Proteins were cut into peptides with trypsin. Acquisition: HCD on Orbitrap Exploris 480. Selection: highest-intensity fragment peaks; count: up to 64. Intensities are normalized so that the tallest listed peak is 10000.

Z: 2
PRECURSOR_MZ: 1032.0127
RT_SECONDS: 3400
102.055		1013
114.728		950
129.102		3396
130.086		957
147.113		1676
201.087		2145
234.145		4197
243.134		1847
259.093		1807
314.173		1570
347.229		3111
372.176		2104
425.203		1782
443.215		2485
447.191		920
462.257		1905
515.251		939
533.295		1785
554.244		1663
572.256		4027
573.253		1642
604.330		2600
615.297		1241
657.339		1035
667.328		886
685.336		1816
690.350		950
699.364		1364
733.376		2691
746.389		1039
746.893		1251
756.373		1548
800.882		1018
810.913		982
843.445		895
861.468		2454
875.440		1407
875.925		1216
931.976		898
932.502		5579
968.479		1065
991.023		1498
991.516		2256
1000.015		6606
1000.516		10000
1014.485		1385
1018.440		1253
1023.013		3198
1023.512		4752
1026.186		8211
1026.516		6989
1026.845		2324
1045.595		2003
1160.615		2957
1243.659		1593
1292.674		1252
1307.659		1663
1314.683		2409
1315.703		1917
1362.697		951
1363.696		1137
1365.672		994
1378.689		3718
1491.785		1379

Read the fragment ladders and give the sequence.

The precursor, m/z 1032.0127 with charge state 2+, has neutral mass 2062.011 Da.

y series, C-terminal end first, starting from the mass of water plus a proton (19.018):
y1 147.113: +128.095 = K
y2 234.145: +87.032 = S
y3 347.229: +113.084 = L/I
y4 462.257: +115.028 = D
y5 533.295: +71.038 = A
y6 604.330: +71.035 = A
y7 733.376: +129.046 = E
y8 861.468: +128.092 = K
y9 932.502: +71.034 = A
y10 1045.595: +113.093 = L/I
y11 1160.615: +115.020 = D
y12 1307.659: +147.044 = M(+15.99)
y13 1378.689: +71.030 = A
y14 1491.785: +113.096 = L/I
Spacing between the final y ion and MH+: 571.23 = a gap, left open

b ladder, read from the N-terminal end, beginning with a proton (1.007):
b2 201.087: +200.080 = maybe A + E, or C + P; order not shown
b3 314.173: +113.086 = L/I
b4 443.215: +129.042 = E
b5 572.256: +129.041 = E
b6 685.336: +113.080 = L/I
b7 756.373: +71.037 = A
b9 1018.440: +262.067 = maybe D + M(+15.99), or M + M; order not shown

Together the steps give [200.080 Da]LEELAM[Oxidation]DLAKEAADLSK, with each open stretch written as its mass. L is written for L/I.

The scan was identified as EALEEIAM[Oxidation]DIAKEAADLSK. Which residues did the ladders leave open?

The gap of 200.080 is EA, calculated 200.080.
Total: 2062.014 Da calculated, 2062.011 Da from the precursor.

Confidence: confident, 99%
Labelled peaks: 147.11 y1 +K; 234.15 y2 +S; 347.23 y3 +L; 462.26 y4 +D; 533.30 y5 +A; 604.33 y6 +A; 733.38 y7 +E; 861.47 y8 +K; 932.50 y9 +A; 1045.60 y10 +I; 1160.62 y11 +D; 1307.66 y12 +M[Oxidation]; 1378.69 y13 +A; 1491.79 y14 +I; 746.39 y14^2; 810.91 y15^2 +E; 875.44 y16^2 +E; 931.98 y17^2 +L; 201.09 b2 +EA; 314.17 b3 +L; 443.22 b4 +E; 572.26 b5 +E; 685.34 b6 +I; 756.37 b7 +A; 1018.44 b9 +M[Oxidation]D; 129.10 y1-H2O; 130.09 y1-NH3; 1243.66 y12-CH4SO; 1314.68 y13-CH4SO; 425.20 b4-H2O; 554.24 b5-H2O; 667.33 b6-H2O; 102.06 a1; 1000.02 p-CH4SO^2; 1023.01 p-H2O^2; 243.13 int. LE; 259.09 int. EE; 372.18 int. LEE; 447.19 int. IAM[Oxidation]D; 746.89 y14^2 iso1; 1000.52 p-CH4SO^2 iso1; 1023.51 p-H2O^2 iso1